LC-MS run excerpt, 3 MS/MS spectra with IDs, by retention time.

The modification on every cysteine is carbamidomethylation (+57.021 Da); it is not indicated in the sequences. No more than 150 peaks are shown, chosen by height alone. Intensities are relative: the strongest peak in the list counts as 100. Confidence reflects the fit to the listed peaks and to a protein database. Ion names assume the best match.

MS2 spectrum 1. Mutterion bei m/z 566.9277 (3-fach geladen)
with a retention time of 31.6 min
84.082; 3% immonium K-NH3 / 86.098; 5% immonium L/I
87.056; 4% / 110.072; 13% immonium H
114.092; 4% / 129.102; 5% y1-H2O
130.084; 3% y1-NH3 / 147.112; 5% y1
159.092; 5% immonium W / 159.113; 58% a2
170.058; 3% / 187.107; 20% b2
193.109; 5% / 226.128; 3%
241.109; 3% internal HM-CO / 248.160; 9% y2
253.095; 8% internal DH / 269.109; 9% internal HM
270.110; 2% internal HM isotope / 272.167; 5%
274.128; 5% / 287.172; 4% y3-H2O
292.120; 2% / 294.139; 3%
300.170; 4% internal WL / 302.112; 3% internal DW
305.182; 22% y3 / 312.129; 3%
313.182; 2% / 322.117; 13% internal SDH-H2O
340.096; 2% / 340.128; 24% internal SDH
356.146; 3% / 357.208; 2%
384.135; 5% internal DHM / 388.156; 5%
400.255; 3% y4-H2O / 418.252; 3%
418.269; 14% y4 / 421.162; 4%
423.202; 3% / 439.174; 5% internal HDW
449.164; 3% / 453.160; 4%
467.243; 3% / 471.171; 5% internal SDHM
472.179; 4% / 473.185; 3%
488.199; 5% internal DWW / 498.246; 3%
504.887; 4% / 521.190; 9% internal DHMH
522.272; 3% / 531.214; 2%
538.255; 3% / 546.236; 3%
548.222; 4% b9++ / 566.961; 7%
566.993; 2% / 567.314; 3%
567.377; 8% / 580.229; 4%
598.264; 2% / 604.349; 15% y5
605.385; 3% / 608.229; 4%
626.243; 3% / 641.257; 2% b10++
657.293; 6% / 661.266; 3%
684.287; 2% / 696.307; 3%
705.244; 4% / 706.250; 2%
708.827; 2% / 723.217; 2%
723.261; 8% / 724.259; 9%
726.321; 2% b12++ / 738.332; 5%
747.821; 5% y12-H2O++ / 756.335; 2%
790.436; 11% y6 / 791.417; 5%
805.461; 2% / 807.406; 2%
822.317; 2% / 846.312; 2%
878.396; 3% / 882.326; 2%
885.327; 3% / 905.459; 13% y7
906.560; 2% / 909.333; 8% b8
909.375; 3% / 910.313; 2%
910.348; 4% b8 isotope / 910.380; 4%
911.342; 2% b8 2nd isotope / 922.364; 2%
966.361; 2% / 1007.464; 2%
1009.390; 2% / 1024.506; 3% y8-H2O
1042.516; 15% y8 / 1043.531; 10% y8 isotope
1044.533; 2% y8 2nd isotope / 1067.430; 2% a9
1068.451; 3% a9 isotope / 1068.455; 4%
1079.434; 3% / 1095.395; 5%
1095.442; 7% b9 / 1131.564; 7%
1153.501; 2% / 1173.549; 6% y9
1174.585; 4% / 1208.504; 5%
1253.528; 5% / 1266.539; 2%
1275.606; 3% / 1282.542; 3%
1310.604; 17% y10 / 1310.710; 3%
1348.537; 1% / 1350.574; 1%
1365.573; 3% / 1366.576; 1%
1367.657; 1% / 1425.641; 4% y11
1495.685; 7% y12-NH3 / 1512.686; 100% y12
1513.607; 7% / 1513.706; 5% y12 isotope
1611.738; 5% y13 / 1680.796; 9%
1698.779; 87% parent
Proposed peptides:
1) SVSDHMHDWWLGTK (99%)
Calculated mass: 1697.7620 Da
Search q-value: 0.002

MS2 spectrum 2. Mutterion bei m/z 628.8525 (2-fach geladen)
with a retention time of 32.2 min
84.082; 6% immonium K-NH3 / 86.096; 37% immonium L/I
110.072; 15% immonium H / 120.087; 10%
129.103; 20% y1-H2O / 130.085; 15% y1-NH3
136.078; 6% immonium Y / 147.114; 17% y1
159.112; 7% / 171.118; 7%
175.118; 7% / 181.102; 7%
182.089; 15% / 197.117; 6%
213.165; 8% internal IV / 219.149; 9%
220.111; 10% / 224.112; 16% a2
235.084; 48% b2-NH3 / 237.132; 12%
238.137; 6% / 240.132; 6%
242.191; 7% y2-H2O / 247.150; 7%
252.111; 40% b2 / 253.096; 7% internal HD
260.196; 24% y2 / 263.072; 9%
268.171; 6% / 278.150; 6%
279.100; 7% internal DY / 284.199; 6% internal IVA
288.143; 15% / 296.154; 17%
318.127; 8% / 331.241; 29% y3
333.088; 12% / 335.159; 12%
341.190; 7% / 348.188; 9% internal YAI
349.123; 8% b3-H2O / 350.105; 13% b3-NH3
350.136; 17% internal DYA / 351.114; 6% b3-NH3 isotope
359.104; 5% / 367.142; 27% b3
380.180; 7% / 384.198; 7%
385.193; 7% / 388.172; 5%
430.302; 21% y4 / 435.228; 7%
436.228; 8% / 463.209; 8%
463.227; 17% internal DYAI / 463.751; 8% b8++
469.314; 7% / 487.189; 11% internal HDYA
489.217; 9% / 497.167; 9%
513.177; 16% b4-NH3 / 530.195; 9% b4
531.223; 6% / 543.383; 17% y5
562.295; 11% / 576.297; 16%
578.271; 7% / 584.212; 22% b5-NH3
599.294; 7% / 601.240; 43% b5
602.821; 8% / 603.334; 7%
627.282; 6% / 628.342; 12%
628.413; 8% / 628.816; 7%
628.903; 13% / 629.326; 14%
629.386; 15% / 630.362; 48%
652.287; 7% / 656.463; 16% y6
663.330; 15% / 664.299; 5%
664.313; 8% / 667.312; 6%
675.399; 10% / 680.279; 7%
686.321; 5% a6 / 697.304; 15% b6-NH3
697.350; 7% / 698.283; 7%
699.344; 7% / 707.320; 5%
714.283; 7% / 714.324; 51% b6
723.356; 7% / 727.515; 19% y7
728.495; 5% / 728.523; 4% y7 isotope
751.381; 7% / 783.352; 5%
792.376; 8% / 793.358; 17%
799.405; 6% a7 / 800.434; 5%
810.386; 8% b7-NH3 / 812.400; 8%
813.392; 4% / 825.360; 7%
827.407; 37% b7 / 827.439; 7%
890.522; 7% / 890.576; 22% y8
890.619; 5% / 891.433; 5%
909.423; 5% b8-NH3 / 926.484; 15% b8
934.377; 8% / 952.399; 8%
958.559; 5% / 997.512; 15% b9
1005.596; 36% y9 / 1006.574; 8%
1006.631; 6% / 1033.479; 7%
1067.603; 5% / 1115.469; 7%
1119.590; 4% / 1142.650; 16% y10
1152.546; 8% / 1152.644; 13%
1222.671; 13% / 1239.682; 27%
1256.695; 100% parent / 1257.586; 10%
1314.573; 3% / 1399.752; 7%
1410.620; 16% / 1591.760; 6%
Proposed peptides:
1) NHDYAIIVALK (99%)
Calculated mass: 1255.6925 Da
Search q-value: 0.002
Species: Schistosoma haematobium

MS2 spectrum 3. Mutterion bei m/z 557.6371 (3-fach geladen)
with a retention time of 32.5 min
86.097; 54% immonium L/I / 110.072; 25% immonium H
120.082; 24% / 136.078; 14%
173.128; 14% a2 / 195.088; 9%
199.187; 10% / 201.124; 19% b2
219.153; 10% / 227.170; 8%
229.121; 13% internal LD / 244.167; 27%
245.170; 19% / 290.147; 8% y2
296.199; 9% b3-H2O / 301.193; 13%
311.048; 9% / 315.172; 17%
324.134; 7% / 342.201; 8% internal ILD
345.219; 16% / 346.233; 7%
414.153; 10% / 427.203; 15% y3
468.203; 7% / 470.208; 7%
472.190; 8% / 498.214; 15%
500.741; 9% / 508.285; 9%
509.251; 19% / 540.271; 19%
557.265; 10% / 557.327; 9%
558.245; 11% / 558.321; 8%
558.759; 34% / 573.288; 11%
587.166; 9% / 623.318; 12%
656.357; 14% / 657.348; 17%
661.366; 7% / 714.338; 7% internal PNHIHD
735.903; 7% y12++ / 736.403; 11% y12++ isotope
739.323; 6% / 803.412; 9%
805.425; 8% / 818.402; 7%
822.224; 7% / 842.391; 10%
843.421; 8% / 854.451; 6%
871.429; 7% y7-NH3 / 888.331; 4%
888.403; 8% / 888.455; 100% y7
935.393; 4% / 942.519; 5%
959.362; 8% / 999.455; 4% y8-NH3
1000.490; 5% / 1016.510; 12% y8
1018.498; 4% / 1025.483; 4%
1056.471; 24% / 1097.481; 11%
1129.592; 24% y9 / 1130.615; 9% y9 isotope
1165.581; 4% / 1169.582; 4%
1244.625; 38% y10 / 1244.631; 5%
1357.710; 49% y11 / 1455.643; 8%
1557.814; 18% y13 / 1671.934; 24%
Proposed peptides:
1) LSILDIQPNHIHDR (99%)
Calculated mass: 1669.8900 Da
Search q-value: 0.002

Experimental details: Taxon: Schistosoma haematobium. First in-depth proteomic characterisation of Schistosoma haematobium extracts that interact with the host: adult excretory/secretory products, adult tegument, egg excretory/secretory products and soluble egg antigens. Adult ES, tegument and egg ES were fractionated by OFFGEL electrophoresis into 24 fractions per replicate, while soluble egg antigen samples were digested in solution; numbers of replicates differ between extracts. Experimental condition: run type: fraction series; strain: Egyptian strain; extract: OFFGEL fraction, trypsin digest; fraction: 13. The protein sample was treated with trypsin for digestion. For these measurements the instrument was TripleTOF 5600.